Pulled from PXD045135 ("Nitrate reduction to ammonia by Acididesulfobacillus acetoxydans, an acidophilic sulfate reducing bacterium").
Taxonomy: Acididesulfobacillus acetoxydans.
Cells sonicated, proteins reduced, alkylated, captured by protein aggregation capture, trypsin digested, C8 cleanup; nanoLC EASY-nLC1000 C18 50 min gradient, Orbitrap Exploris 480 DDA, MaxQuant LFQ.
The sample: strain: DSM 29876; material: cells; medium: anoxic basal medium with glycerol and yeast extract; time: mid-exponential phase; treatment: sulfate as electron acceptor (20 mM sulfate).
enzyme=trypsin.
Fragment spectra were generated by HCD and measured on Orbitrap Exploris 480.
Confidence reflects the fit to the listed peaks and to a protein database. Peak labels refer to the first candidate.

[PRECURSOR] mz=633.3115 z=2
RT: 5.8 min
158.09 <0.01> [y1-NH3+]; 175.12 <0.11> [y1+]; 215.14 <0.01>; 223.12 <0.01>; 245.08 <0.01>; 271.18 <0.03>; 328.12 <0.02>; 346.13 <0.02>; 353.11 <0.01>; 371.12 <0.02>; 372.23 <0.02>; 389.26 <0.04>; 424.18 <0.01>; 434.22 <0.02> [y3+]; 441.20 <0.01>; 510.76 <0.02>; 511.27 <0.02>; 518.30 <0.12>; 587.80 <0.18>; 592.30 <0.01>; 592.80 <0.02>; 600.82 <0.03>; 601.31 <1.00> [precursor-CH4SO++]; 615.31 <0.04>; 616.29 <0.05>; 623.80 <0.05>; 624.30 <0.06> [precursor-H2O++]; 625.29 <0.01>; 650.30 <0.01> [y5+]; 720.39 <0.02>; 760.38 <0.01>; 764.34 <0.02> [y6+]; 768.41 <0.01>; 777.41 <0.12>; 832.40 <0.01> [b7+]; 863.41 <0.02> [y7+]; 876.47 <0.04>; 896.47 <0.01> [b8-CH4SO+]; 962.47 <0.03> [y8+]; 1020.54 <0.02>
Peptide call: M[+15.9949]RVVNSEQMR
Conf.: high
Runners-up: none close
PTMs: oxidation on M1; Formula: C49H88N18O17S2; Calculated monoisotopic mass: 1264.6016 Da; Intensity explained: 57%; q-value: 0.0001; From protein: Bifunctional NAD(P)H-hydrate repair enzyme (nnrE, A0A8S0Y2D9); Residues: 1-10; Protein's organism: Acididesulfobacillus acetoxydans; Precursor neutral mass: 1264.608 Da; Residues whose order the peaks leave open: M1-R2, S6-E7, Q8-M9
Likely also present: ENGSVGGQMTKR (2+, m/z 632.31): 720.39 = y6+ | 777.41 = y7+ | 876.47 = y8+ | 1020.54 = y10+